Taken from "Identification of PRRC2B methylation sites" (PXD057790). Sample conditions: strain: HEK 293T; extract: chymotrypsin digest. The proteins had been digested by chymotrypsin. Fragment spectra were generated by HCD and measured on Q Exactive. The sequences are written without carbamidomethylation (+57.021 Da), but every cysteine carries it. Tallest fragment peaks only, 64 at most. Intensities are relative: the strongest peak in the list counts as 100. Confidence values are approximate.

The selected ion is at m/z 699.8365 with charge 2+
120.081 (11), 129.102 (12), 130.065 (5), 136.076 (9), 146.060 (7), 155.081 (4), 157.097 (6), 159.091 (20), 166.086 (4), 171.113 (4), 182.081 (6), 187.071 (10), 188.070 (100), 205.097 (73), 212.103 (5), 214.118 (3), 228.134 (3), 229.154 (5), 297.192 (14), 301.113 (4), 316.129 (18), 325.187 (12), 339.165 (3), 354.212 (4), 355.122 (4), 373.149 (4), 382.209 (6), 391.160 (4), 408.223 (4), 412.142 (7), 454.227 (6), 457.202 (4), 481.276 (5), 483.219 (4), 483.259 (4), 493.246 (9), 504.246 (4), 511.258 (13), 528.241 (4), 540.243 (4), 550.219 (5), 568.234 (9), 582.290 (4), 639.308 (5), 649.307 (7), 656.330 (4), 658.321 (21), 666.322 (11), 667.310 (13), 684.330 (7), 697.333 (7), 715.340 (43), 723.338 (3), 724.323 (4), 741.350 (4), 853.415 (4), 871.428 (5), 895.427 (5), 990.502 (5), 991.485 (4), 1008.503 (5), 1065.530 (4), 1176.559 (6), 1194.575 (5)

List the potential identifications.
GVGNEAGVGPGLGEW
Probability correct: 99%

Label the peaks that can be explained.
a2+ at 129.102, GP internal at 155.081, b2+ at 157.097, imm W at 159.091, GL internal at 171.113, GE internal at 187.071, y1+ at 205.097, GPG internal at 212.103, b3+ at 214.118, AGV internal at 228.134, GNE internal at 301.113, y2-H2O+ at 316.129, GPGL internal at 325.187, y3-H2O+ at 373.149, y3+ at 391.160, PGLGE internal at 454.227, b5+ at 457.202, y4+ at 504.246, b6+ at 528.241, b7-NH3+ at 568.234, y6+ at 658.321, b8-H2O+ at 666.322, b8-NH3+ at 667.310, b8+ at 684.330, y7-H2O+ at 697.333, y7+ at 715.340, b9-H2O+ at 723.338, b9-NH3+ at 724.323, b9+ at 741.350, y9-H2O+ at 853.415, y9+ at 871.428, b11+ at 895.427, b12-H2O+ at 990.502, b12-NH3+ at 991.485, b12+ at 1008.503, b13+ at 1065.530, b14-H2O+ at 1176.559, b14+ at 1194.575

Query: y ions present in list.
y1, y3, y4, y6, y7 and y9.

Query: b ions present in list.
b2, b3, b5, b6, b8, b9, b11, b12, b13 and b14.